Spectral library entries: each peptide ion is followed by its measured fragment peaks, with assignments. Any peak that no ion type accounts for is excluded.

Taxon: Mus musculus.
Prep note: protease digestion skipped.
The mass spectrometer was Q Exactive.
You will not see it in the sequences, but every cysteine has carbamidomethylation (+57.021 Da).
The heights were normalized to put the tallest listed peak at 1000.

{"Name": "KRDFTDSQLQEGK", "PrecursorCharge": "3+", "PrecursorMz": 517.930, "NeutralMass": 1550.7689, "peaks": [[120.081,395,"imm. F"],[129.102,1000,"y1-H2O+"],[130.086,169,"y1-NH3+"],[147.112,226,"y1+"],[204.134,347,"y2+"],[333.175,220,"y3+"],[444.206,273,"y4-NH3+"],[461.232,227,"y4+"],[574.317,479,"y5+"],[685.345,195,"y6-NH3+"],[746.345,261,"b6-NH3+"],[763.367,622,"b6+"],[789.408,201,"y7+"],[978.457,199,"b8+"]]}
Conf.: 99%

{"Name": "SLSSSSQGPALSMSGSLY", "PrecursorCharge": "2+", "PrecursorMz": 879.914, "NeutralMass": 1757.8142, "peaks": [[104.053,475,"imm. M"],[136.075,409,"imm. Y"],[173.128,870,"a2+"],[182.081,551,"y1+"],[201.123,1000,"b2+"],[214.081,366,"int SGS-H2O"],[232.092,284,"int SGS"],[270.144,242,"b3-H2O+"],[288.154,288,"b3+"],[295.165,789,"y2+"],[345.177,223,"int SGSL"],[357.176,255,"b4-H2O+"],[444.207,225,"b5-H2O+"],[677.307,209,"b7+"],[734.331,229,"b8+"],[884.408,277,"b10-H2O+"],[902.419,283,"b10+"],[997.489,332,"b11-H2O+"],[1015.501,443,"b11+"],[1082.515,235,"y11+"],[1084.523,616,"b12-H2O+"],[1102.531,248,"b12+"],[1215.567,232,"b13-H2O+"],[1446.648,250,"b16-H2O+"]]}
Conf.: 99%

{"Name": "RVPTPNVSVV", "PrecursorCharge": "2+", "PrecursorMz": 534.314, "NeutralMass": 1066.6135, "peaks": [[118.086,45,"y1+"],[159.113,75,"int VS-CO"],[169.097,35,"int VS-H2O"],[187.108,82,"int VS"],[212.103,88,"int PN"],[217.155,95,"y2+"],[256.176,54,"b2+"],[267.164,26,"b5-H2O++"],[311.172,30,"int PNV"],[436.267,46,"b4-H2O+"],[454.277,285,"b4+"],[551.332,35,"b5+"],[647.357,90,"b6-H2O+"],[665.372,486,"b6+"],[736.445,145,"a7+"],[764.441,233,"b7+"],[823.478,77,"a8+"],[833.461,1000,"b8-H2O+"],[851.471,349,"b8+"],[922.545,91,"a9+"],[950.540,90,"b9+"]]}
Conf.: 99%